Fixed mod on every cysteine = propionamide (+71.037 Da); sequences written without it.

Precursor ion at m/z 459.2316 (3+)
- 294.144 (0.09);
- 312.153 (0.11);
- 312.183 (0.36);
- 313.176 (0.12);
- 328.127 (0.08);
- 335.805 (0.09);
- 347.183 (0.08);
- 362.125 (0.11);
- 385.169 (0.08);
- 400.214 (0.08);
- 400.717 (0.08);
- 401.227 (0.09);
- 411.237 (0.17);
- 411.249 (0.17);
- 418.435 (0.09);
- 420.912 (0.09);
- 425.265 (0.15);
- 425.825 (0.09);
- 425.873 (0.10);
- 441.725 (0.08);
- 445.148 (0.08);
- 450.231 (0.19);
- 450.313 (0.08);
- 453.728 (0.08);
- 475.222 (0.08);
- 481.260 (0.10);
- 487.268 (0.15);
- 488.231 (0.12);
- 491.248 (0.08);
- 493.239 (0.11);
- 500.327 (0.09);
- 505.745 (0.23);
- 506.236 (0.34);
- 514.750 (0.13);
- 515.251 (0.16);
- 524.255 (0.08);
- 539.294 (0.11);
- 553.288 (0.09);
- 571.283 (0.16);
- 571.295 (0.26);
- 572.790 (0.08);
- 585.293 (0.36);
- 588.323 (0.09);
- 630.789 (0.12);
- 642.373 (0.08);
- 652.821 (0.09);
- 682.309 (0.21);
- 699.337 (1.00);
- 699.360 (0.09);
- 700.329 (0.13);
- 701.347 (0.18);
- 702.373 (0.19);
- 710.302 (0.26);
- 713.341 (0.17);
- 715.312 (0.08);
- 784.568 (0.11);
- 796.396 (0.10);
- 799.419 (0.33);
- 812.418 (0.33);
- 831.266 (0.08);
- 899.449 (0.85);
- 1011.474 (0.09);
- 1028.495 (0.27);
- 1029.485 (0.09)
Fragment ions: y2 312.183 | y3 411.249 | y7-NH3^2+ 441.725 | y7^2+ 450.231 | y8-H2O^2+ 505.745 | y8-NH3^2+ 506.236 | y8^2+ 514.750 | y8^2+ M+1 515.251 | y9^2+ 571.295 | y4 585.293 | y10^2+ 652.821 | y5-NH3 682.309 | y5 699.337 | y6 812.418 | y7 899.449 | y8-NH3 1011.474 | y8 1028.495
ID: AYLESINCVHR
P(correct): 99%
Calculated mass: 1374.6714 Da
Mass error: +1.1 ppm
Matched intensity: 49%
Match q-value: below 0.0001
Source protein: Protein-tyrosine kinase 2-beta (PTK2B, Q14289)
Protein's organism: Homo sapiens
Order not fixed by the main ion series: H10-R11

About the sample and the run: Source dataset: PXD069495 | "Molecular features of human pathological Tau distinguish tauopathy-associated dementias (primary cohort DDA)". Origin (species): Homo sapiens. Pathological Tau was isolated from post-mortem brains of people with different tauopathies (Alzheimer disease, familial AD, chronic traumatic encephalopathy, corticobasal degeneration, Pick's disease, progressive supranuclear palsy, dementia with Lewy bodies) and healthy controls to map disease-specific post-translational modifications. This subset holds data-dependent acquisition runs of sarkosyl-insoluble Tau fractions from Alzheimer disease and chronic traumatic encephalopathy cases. Experimental condition: material: cerebral cortex; clinical group: chronic traumatic encephalopathy; extract: sarkosyl-insoluble fraction. The protease used was trypsin. Instrument of acquisition: timsTOF Pro.